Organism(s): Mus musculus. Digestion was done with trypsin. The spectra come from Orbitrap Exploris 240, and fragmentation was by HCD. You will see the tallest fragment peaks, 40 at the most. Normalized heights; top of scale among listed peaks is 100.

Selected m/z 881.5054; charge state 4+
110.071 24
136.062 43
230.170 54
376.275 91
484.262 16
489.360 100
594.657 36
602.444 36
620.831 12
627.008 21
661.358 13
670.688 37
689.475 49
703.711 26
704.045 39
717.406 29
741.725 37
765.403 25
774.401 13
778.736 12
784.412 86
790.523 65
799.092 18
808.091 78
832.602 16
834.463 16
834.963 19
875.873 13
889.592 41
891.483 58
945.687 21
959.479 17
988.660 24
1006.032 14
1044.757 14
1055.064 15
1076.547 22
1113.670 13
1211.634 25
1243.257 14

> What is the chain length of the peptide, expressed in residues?
It contains 26 residues.

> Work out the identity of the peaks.
  376.275 y1
  489.360 y2
  602.444 y3
  689.475 y4
  790.523 y5
  889.592 y6
  988.660 y7
  1076.547 b7
  717.406 b8^2
  834.463 b10^2
  891.483 b11^2
  594.657 b11^3
  627.008 b12^3
  670.688 b13^3
  1055.064 b14^2
  703.711 b14^3
  741.725 b15^3
  765.403 b16^3
  784.412 b17^3
  1211.634 b18^2
  808.091 b18^3
  110.071 immonium H
  230.170 whole tag
  704.045 b14^3 isotope
  834.963 b10^2 isotope

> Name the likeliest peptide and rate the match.
1) (tmt)-LFLNEDDK(tmt)PHNPMVNAGAIVVTSLIK(tmt)	99%

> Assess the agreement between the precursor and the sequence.
Calc. m/z 881.5045, error +1.0 ppm.

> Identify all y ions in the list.
y1, y2, y3, y4, y5, y6 and y7.

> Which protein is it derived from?
Glutaminase kidney isoform, mitochondrial (Gls, D3Z7P3), residues 326 to 351.

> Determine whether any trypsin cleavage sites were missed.
No site was missed.